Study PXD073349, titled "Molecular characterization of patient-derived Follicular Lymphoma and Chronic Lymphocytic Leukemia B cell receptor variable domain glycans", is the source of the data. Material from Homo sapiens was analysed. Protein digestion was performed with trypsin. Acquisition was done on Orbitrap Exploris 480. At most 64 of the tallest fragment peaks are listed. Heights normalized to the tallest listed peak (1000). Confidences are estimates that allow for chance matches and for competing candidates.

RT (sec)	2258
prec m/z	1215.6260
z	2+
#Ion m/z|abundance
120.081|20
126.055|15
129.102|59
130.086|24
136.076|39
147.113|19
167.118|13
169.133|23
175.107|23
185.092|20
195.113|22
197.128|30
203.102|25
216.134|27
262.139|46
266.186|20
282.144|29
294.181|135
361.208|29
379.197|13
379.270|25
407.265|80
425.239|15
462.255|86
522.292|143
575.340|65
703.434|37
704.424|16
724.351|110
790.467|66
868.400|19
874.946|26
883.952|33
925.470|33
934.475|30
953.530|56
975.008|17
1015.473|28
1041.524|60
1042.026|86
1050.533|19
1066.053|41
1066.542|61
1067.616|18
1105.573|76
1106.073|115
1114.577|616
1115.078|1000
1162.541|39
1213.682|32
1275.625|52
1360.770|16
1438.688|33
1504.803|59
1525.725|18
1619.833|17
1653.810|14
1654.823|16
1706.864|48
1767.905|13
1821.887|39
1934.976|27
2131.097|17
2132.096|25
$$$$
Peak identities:
  147.113 y1+
  262.139 y2+
  361.208 y3+
  462.255 y4+
  575.340 y5+
  703.434 y6+
  790.467 y7+
  953.530 y8+
  1213.682 y10+
  1504.803 y13+
  1619.833 y14+
  1706.864 y15+
  1821.887 y16+
  1934.976 y17+
  2131.097 y19+
  1066.053 y19++
  1114.577 y20++
  203.102 b2+
  129.102 y1-H2O+
  130.086 y1-NH3+
  1105.573 y20-H2O++
  1106.073 y20-NH3++
  185.092 b2-H2O+
  282.144 b3-H2O+
  379.197 b4-H2O+
  175.107 a2+
  167.118 internal-PP-CO
  169.133 internal-PV-CO
  195.113 internal-PP
  197.128 internal-PV
  216.134 internal-SK
  294.181 internal-PPV
  407.265 internal-PPVL
  425.239 internal-PVLD
  522.292 internal-PPVLD
  120.081 imm. F
  136.076 imm. Y
  1115.078 y20++ iso1
  2132.096 y19+ iso1
ID: TTPPVLDSDGSFFLYSKLTVDK [near certain]
Modified residues: none | Molecular formula: C112H172N24O36 | Calculated monoisotopic mass: 2429.2366 Da | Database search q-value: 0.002 | Residues the ladder does not order: P4-V5, G10-F12, F13-L14